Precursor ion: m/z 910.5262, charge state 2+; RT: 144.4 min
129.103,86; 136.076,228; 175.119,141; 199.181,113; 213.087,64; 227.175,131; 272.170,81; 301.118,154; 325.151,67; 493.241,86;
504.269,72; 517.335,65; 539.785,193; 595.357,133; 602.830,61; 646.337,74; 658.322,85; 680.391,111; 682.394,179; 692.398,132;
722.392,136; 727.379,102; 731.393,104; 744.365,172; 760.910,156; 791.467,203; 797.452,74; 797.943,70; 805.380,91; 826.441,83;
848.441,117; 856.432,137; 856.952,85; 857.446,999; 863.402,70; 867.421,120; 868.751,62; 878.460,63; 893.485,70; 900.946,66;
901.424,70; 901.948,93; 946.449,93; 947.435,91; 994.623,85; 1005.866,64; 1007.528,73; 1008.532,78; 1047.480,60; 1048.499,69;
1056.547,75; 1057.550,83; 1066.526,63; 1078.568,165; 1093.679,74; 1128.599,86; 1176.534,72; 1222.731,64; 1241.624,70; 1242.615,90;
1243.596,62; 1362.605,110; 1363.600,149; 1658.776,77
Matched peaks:
y5+: 517.335
y10+: 994.623
y11+ +V: 1093.679
y12+ +E: 1222.731
y13++ +H: 680.391
y15++ +AY: 797.452
b2+ +LI: 227.175
b6+: 727.379
b7+ +V: 826.441
b11++: 602.830
b14++ +VGT: 731.393
y1-H2O+: 129.103
b14-H2O++: 722.392
a2+: 199.181
immonium Y: 136.076
Best match: LIAYHEVGHAIVGTLVK (50%) or LIAYHEVGHALVGTLVK (50%)
Measured neutral mass: 1819.038 Da

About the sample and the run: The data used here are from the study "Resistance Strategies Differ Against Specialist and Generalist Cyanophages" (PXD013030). Cleaved with trypsin. Spectra from Q Exactive, fragmentation method HCD.